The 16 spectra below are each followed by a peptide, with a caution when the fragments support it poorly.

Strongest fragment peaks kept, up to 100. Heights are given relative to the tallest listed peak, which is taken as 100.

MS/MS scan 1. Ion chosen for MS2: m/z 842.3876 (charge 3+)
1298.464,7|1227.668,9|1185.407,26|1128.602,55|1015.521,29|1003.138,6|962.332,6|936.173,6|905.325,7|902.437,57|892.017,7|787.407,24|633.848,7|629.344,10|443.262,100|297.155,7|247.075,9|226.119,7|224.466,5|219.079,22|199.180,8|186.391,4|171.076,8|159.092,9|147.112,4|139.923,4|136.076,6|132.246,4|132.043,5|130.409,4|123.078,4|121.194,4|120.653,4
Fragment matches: Y immonium (136.076); y1 (147.112); W immonium (159.092); a2 (219.079); int PQ (226.119); b2 (247.075); int PQA (297.155); y4 (443.262); y5 (629.344); y7 (787.407); y8 (902.437); y9 (1015.521); y10 (1128.602); b10 (1185.407); y11 (1227.668); b11 (1298.464)
Interpretation: DMENDTDSYNLVLIDGTWPQAK, probability 0.90
Matched intensity: 80%; Bond coverage: 10 of 21; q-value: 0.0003; Precursor neutral mass: 2524.141 Da

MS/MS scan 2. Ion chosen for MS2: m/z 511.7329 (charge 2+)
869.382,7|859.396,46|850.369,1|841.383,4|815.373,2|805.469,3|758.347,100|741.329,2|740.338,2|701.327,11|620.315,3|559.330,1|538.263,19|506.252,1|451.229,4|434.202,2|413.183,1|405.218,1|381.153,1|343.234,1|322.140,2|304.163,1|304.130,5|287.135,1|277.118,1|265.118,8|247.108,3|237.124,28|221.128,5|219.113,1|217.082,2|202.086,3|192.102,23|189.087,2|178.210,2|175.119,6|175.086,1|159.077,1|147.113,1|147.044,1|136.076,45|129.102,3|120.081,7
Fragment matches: F immonium (120.081); Y immonium (136.076); int TG (159.077); y1 (175.119); a2 (237.124); b2-18 (247.108); b2 (265.118); int FE (277.118); y2-17 (287.135); b3-18 (304.130); y2 (304.163); b3 (322.140); y3-17 (434.202); y3 (451.229); y4 (538.263); y5 (701.327); y6-18 (740.338); y6 (758.347); y7-18 (841.383); y7 (859.396)
Interpretation: YTGYSFER, probability 0.99
Matched intensity: 81%; Bond coverage: 7 of 7; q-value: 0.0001; Precursor neutral mass: 1021.451 Da

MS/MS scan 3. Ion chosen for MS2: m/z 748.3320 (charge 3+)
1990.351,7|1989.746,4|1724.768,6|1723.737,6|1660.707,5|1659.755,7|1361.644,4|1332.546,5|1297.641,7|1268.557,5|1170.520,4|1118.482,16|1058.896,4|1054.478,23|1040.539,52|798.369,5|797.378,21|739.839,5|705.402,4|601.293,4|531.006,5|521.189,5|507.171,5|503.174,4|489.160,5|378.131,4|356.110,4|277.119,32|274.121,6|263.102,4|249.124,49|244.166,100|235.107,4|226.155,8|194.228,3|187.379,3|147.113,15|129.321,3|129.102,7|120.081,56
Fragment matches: F immonium (120.081); y1-18 (129.102); y1 (147.113); y2-18 (226.155); int DF-28 (235.107); y2 (244.166); a2 (249.124); int DF (263.102); b2 (277.119); int DFD (378.131); b4-18 (503.174); int EDFD (507.171); b4 (521.189); y9 (1040.539); y12-64 (1297.641); y12 (1361.644)
Interpretation: FEEDFDVSSM(ox)PAELRDDPK, probability 0.90
Matched intensity: 69%; Bond coverage: 6 of 18; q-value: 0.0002; Protein's organism: Trichoplusia ni; Precursor neutral mass: 2241.974 Da

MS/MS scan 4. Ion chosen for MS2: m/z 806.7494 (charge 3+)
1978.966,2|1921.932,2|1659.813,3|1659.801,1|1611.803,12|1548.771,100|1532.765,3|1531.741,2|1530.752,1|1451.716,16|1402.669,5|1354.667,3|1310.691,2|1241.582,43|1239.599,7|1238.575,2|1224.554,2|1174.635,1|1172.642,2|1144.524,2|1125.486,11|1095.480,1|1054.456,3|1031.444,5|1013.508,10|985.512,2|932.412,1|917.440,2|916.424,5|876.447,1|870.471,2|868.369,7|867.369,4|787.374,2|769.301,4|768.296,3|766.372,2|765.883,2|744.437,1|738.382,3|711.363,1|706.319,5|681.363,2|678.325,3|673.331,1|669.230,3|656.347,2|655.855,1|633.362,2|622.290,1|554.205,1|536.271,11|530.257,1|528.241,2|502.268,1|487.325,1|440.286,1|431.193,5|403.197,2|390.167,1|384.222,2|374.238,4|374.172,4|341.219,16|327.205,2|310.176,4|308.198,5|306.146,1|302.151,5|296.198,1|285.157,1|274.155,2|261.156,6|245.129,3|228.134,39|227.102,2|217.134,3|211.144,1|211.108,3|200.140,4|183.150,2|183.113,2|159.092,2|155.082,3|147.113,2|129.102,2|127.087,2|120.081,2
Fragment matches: F immonium (120.081); int GP-28 (127.087); y1-18 (129.102); y1 (147.113); int GP (155.082); int PL-28 (183.150); a2 (200.140); b2-17 (211.108); int PL (211.144); int PF-28 (217.134); int EP (227.102); b2 (228.134); int PF (245.129); int GPF (302.151); int PPL (308.198); y2 (310.176); int NIV (327.205); b3 (341.219); int PFE (374.172); int NIVG (384.222); int PEY (390.167); int GPFE (431.193); b4 (440.286); y4 (536.271); int PPLPLD (633.362); y5 (673.331); int PFEPPL (681.363); int PLDENH (706.319); y13-18^2+ (765.883); y13-17^2+ (766.372); y6 (787.374); b8 (870.471); y7 (916.424); y8 (1031.444); y9 (1144.524); y10-17 (1224.554); y10 (1241.582); y11 (1354.667); y12 (1451.716); y13-18 (1530.752); y13-17 (1531.741); y13 (1548.771); y14-18 (1659.801); y16 (1921.932); y17 (1978.966)
Interpretation: INIVGPFEPPLPLDENHPEYK, probability 0.99
Matched intensity: 72%; Bond coverage: 16 of 20; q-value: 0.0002; Protein's organism: Trichoplusia ni; Precursor neutral mass: 2417.226 Da

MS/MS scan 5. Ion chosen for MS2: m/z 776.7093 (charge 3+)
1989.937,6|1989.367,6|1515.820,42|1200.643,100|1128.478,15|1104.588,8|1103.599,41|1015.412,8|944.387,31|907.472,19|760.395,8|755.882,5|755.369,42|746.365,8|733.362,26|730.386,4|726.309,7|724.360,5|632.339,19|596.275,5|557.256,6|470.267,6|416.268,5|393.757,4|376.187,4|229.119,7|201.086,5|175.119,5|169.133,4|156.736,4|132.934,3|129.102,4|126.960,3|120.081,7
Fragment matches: F immonium (120.081); y1 (175.119); int EA (201.086); int DL (229.119); y4 (416.268); int PAVSSD (557.256); y6 (632.339); b8 (726.309); y7 (760.395); y8 (907.472); b11 (1015.412); y10 (1103.599); b12 (1128.478); y11 (1200.643)
Interpretation: DGDGNPAVSSDLPPVFQSEAAVR, probability 0.90
Matched intensity: 53%; Bond coverage: 9 of 22; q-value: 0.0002; Protein's organism: Trichoplusia ni; Precursor neutral mass: 2327.106 Da

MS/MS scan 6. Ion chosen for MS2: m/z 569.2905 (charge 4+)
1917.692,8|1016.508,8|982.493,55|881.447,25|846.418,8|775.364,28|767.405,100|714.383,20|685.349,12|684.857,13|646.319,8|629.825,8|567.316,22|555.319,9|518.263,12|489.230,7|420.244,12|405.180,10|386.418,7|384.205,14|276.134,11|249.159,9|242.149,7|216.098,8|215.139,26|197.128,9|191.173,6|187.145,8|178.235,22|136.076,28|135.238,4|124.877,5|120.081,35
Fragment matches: F immonium (120.081); Y immonium (136.076); int LT-28 (187.145); int LT-18 (197.128); int LT (215.139); int TN (216.098); int LQ (242.149); b2 (276.134); y7^2+ (384.205); b3 (405.180); b4 (518.263); y5 (555.319); y11^2+ (629.825); b5 (646.319); y12-18^2+ (684.857); y12-17^2+ (685.349); y7 (767.405); b6 (775.364); y8 (881.447); y9 (982.493); b8 (1016.508)
Interpretation: FQELQELQYLTNPDLHASK, probability 0.99
Matched intensity: 77%; Bond coverage: 10 of 18; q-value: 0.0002; Precursor neutral mass: 2273.133 Da

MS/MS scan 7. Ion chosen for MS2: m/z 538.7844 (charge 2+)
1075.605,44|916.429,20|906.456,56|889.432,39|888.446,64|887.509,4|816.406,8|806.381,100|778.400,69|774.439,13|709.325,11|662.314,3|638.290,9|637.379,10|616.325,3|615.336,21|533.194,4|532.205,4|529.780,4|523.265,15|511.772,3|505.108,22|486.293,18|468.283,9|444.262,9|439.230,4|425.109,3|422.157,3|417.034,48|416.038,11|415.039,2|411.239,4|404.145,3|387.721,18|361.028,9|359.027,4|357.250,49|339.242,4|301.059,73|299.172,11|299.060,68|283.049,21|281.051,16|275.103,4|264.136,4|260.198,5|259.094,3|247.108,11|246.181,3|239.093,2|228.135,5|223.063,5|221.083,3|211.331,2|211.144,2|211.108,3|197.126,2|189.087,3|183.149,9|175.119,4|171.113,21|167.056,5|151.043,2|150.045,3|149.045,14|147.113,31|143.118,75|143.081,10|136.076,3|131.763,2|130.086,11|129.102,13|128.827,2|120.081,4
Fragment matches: y1-18 (129.102); y1-17 (130.086); Y immonium (136.076); a2 (143.118); y1 (147.113); b2 (171.113); int PI-28 (183.149); int PI (211.144); int EE (259.094); y2 (260.198); b3 (299.172); y3-18 (339.242); y3 (357.250); int YEE-18 (404.145); int YEE (422.157); y4-18 (468.283); y4 (486.293); precursor-18^2+ (529.780); y5 (615.336); y6 (778.400); y7-18 (888.446); y7-17 (889.432); y7 (906.456)
Interpretation: GIQYEEPIK, probability 0.99
Matched intensity: 44%; Bond coverage: 7 of 8; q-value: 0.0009; Precursor neutral mass: 1075.554 Da

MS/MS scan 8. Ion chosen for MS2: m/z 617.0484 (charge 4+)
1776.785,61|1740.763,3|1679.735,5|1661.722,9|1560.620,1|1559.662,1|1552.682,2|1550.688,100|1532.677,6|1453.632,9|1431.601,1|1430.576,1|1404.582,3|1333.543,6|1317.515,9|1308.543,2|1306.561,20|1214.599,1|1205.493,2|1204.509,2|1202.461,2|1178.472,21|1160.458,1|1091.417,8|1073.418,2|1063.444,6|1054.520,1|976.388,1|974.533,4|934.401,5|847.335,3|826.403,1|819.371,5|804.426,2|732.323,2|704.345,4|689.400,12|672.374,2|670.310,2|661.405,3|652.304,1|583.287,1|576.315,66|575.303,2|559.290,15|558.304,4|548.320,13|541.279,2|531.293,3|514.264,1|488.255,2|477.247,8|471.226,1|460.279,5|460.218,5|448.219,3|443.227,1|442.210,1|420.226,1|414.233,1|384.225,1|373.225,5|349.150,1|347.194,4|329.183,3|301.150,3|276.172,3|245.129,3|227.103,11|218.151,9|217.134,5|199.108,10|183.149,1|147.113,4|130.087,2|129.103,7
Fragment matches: y1-18 (129.103); y1-17 (130.087); y1 (147.113); int PE-28 (199.108); int PF-28 (217.134); y2 (218.151); int PE (227.103); int PF (245.129); b2 (276.172); int SNV (301.150); y3-18 (329.183); y3 (347.194); int FSN (349.150); int PFK (373.225); int SNVI (414.233); int FSNV (448.219); b4-17 (460.218); y4 (460.279); int PEPF (471.226); b4 (477.247); a5 (548.320); b5-18 (558.304); b5-17 (559.290); y5 (575.303); b5 (576.315); a6 (661.405); b6-17 (672.374); b6 (689.400); y6 (704.345); int PFKDED (732.323); y7 (819.371); y8 (934.401); y9 (1063.444); y10-18 (1160.458); y10 (1178.472); y11 (1306.561); y12 (1453.632); y13-18 (1532.677); y13 (1550.688); y14-18 (1661.722); y14 (1679.735); y15 (1776.785)
Interpretation: KFSNVIPEPFKDEDDEDIEAK, probability 0.99
Matched intensity: 86%; Bond coverage: 18 of 20; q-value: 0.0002; Protein's organism: Trichoplusia ni; Precursor neutral mass: 2464.164 Da

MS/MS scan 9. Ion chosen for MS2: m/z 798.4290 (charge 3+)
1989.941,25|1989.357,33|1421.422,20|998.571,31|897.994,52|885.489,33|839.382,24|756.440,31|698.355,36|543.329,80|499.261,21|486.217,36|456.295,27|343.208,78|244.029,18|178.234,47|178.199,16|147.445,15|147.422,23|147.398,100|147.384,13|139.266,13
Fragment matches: y3 (343.208); y4 (456.295); b5 (486.217); y5 (543.329); y7 (756.440); y8 (885.489); y17^2+ (897.994); y9 (998.571)
Interpretation: LDGAELPPAIGFDVLENVSLPAR, probability 0.90
Matched intensity: 48%; Bond coverage: 8 of 22; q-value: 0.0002; Protein's organism: Trichoplusia ni; Precursor neutral mass: 2392.265 Da

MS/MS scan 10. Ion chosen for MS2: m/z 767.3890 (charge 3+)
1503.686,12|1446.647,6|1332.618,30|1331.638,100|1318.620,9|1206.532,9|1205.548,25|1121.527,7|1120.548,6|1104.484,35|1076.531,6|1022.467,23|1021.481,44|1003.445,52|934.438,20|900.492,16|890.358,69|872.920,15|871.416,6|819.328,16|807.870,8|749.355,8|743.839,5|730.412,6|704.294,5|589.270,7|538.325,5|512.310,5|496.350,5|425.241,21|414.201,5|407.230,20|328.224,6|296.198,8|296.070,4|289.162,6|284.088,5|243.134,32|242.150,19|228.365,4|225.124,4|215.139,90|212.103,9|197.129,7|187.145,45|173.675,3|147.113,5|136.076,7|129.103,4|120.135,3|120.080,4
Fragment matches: y1-18 (129.103); Y immonium (136.076); y1 (147.113); int PN (212.103); a2 (215.139); b2-18 (225.124); int LQ (242.150); b2 (243.134); int TLL (328.224); int LQGD (414.201); b4-18 (425.241); b5-18 (538.325); y14-17^2+ (743.839); y6 (749.355); y15-17^2+ (807.870); y16^2+ (872.920); y8 (934.438); y9 (1021.481); y10 (1120.548); y12 (1331.638); y13 (1446.647); y14 (1503.686)
Interpretation: ELVTLLQGDPNVSGQHNTSYK, probability 0.99
Matched intensity: 50%; Bond coverage: 10 of 20; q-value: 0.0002; Protein's organism: Trichoplusia ni; Precursor neutral mass: 2299.145 Da

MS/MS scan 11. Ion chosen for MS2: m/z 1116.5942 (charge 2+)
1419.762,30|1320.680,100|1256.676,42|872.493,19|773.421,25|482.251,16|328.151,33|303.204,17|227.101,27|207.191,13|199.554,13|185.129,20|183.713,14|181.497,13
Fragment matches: b2 (185.129); y3 (303.204); int TPE (328.151); y7 (773.421); y8 (872.493); y12 (1320.680); y13 (1419.762)
Interpretation: ALTPETSLVSIM(ox)TVNNEIGVK, probability 0.90
Matched intensity: 64%; Bond coverage: 6 of 20; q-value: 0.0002; Protein's organism: Trichoplusia ni; Precursor neutral mass: 2231.174 Da

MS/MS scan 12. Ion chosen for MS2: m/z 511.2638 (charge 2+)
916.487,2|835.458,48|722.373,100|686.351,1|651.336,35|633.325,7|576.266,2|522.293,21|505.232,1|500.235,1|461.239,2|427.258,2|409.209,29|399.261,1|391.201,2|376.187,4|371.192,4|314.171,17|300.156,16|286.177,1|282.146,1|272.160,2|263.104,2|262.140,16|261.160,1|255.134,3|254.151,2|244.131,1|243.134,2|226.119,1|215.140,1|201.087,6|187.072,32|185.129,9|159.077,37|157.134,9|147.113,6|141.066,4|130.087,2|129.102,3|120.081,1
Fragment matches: F immonium (120.081); y1-18 (129.102); y1-17 (130.087); y1 (147.113); int AL-28 (157.134); a2 (159.077); int AL (185.129); b2 (187.072); int AE (201.087); int EI-28 (215.140); int EI (243.134); y2-18 (244.131); int IF (261.160); y2 (262.140); int FD (263.104); a3 (272.160); b3-18 (282.146); b3 (300.156); int LAE (314.171); b4 (371.192); int IFD (376.187); y3-18 (391.201); y3 (409.209); int LAEI (427.258); int AEIF (461.239); b5 (500.235); int EIFD (505.232); y4 (522.293); y5-18 (633.325); y5 (651.336); y6 (722.373); y7 (835.458)
Interpretation: DALAEIFDK, probability 0.99
Matched intensity: 96%; Bond coverage: 7 of 8; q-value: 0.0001; Protein's organism: Trichoplusia ni; Precursor neutral mass: 1020.513 Da

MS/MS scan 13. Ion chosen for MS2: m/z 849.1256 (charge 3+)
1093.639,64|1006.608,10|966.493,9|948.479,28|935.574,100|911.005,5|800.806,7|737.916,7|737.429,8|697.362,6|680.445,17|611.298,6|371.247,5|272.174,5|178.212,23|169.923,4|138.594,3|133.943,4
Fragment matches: y2 (272.174); y3 (371.247); y6 (680.445); b7 (697.362); y9 (935.574); b10-18 (948.479); b10 (966.493); y10 (1006.608); y11 (1093.639)
Interpretation: VPAATEQPTAATTNVSAPSAPVIVPR, probability 0.90
Matched intensity: 79%; Bond coverage: 8 of 25; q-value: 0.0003; Protein's organism: Trichoplusia ni; Precursor neutral mass: 2544.355 Da

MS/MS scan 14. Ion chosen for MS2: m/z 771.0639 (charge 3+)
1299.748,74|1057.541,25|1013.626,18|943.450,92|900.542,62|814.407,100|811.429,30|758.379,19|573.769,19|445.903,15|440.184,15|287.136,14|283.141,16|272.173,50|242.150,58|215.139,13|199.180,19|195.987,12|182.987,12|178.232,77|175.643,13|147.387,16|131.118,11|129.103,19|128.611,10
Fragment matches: a2 (199.180); y2 (272.173); b7 (811.429); y7 (814.407); y8 (943.450)
Interpretation: LLQQAEQLTTEIEGNEELPR, probability 0.60
Precursor neutral mass: 2310.170 Da

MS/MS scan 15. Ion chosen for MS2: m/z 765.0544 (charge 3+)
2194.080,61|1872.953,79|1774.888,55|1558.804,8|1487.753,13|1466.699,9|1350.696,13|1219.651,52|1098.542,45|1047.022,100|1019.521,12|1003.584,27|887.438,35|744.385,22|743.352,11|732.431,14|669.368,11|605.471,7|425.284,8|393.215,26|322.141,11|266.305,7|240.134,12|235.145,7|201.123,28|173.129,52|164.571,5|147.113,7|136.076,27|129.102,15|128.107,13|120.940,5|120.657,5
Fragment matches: y1-18 (129.102); Y immonium (136.076); y1 (147.113); a2 (173.129); b2 (201.123); b3-18 (240.134); int TGY (322.141); y6 (732.431); y13^2+ (744.385); y16^2+ (887.438); y9 (1003.584); y19^2+ (1047.022); y11 (1219.651); y12 (1350.696); y13 (1487.753); y14 (1558.804); y17 (1872.953); y20 (2194.080)
Interpretation: VTGYVSQAHMTDTGIVEQTKK, probability 0.99
Matched intensity: 72%; Bond coverage: 11 of 20; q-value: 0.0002; Protein's organism: Trichoplusia ni; Precursor neutral mass: 2292.141 Da

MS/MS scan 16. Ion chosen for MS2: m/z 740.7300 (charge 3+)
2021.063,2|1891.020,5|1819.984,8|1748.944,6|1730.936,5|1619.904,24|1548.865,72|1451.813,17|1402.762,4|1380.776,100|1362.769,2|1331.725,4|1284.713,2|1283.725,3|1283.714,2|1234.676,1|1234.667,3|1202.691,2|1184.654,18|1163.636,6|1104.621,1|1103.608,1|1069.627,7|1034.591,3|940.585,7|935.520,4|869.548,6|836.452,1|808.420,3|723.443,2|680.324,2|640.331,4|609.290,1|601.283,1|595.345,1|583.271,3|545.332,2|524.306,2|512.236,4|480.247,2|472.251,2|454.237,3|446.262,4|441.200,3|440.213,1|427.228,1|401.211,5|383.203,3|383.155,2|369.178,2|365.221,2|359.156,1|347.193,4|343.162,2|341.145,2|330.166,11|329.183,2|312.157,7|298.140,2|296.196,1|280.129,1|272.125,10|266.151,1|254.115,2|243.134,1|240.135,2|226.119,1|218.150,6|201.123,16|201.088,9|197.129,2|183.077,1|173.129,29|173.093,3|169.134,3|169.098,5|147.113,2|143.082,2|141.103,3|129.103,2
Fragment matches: y1-18 (129.103); int AP-28 (141.103); int AA (143.082); y1 (147.113); int AP (169.098); int PV-28 (169.134); int EA-28 (173.093); a2 (173.129); int EA-18 (183.077); int PV (197.129); int EA (201.088); b2 (201.123); y2 (218.150); int APA (240.135); int IE (243.134); int EAA-18 (254.115); int PAP (266.151); int EAA (272.125); int EAP-18 (280.129); int PVV (296.196); int EAP (298.140); b3-18 (312.157); y3-18 (329.183); b3 (330.166); int AAEA (343.162); y3 (347.193); int PAPV (365.221); int AEAP (369.178); int PVDE (441.200); y4 (446.262); int PAPVD (480.247); int PVDEA (512.236); int PVVVE (524.306); y5 (545.332); b6-18 (583.271); int PVVVEA (595.345); b6 (601.283); int PAPVDE (609.290); int PVDEAK (640.331); y7-18 (723.443); y8 (869.548); y9 (940.585); y10 (1069.627); y11 (1184.654); y12 (1283.725); y13-18 (1362.769); y13 (1380.776); y14 (1451.813); y15 (1548.865); y16 (1619.904); y17-18 (1730.936); y17 (1748.944); y18 (1819.984); y19 (1891.020)
Interpretation: SIEAAEAPAPVDEAKPVVVEAK, probability 0.99
Matched intensity: 88%; Bond coverage: 18 of 21; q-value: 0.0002; Protein's organism: Trichoplusia ni; Precursor neutral mass: 2219.168 Da

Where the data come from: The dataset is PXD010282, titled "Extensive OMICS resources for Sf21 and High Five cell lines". The study's record names Spodoptera frugiperda and Trichoplusia ni. Digestion: trypsin. The peak lists were processed by MaxQuant, which moves fragments of known charge to their 1+ m/z.